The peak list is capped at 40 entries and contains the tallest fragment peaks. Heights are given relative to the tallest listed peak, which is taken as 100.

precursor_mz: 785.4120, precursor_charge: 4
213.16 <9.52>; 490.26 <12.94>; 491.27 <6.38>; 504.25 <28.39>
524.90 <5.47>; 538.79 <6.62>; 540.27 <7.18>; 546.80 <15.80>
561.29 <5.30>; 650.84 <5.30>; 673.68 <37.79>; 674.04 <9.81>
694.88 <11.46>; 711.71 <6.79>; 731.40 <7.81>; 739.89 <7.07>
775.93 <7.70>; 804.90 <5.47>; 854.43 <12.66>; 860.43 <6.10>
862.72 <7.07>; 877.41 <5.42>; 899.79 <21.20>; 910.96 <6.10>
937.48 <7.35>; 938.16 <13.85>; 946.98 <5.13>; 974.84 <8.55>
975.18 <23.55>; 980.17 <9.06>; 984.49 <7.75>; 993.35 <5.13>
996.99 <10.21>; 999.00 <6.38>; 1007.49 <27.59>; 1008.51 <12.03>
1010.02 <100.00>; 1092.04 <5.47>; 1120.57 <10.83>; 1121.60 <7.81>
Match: SIIM[+15.9949]RENFIPTIVNFSAEEISDAIREK
Estimated probability: 0.90
Formula: C138H224N36O45S | Monoisotopic mass: 3137.6067 Da | Precursor mass error: +3.9 ppm | Share of listed intensity explained: 52% | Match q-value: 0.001 | Taxon: Bos taurus | Precursor neutral mass: 3137.619 Da
Peak assignments: 731.40 y6, 804.90 y14^2, 854.43 y15^2, 910.96 y16^2, 1010.02 y18^2, 673.68 y18^3, 980.17 y25^3, 860.43 b7, 1007.49 b8, 504.25 b8^2, 1120.57 b9, 650.84 b11-H2O^2, 213.16 internal-IV

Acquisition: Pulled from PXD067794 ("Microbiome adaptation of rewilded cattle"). The sample was obtained from Bos taurus. The sample: material: feces; setting: rewilded free-ranging herd, forest and coastal foraging; extract: microbial cell protein, in-gel tryptic digest. Digestion of the proteins employed trypsin. These spectra were measured on timsTOF Pro.